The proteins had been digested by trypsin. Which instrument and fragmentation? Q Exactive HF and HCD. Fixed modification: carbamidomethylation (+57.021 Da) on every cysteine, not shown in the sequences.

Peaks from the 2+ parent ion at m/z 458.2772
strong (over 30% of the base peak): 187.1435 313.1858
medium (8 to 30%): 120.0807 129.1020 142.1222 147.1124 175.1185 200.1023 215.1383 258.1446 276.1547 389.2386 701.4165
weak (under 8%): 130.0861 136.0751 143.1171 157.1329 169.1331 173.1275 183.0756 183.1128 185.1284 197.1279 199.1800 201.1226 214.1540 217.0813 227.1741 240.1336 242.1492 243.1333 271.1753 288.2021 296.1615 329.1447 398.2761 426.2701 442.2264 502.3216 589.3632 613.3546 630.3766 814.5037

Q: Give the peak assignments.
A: 129.10 [y1-H2O] | 130.09 [y1-NH3] | 147.11 [y1] | 157.13 [internal IA-CO] | 185.13 [internal IA] | 187.14 [a2] | 197.13 [b2-H2O] | 199.18 [internal LI-CO] | 200.10 [internal AQ] | 214.15 [internal QL-CO] | 215.14 [b2] | 227.17 [internal LI] | 242.15 [internal QL] | 243.13 [internal IE] | 258.14 [y2-H2O] | 276.15 [y2] | 313.19 [internal IAQ] | 389.24 [y3] | 426.27 [internal IAQL] | 502.32 [y4] | 613.35 [y5-NH3] | 630.38 [y5] | 701.42 [y6] | 814.50 [y7]

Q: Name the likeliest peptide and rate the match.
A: TIAQLIEK
Certainty: very high, 99%
Competing matches: none close

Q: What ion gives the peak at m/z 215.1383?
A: The peak at m/z 215.1383 is assigned to b2, which represents the first 2 residues (TI), charge 1+.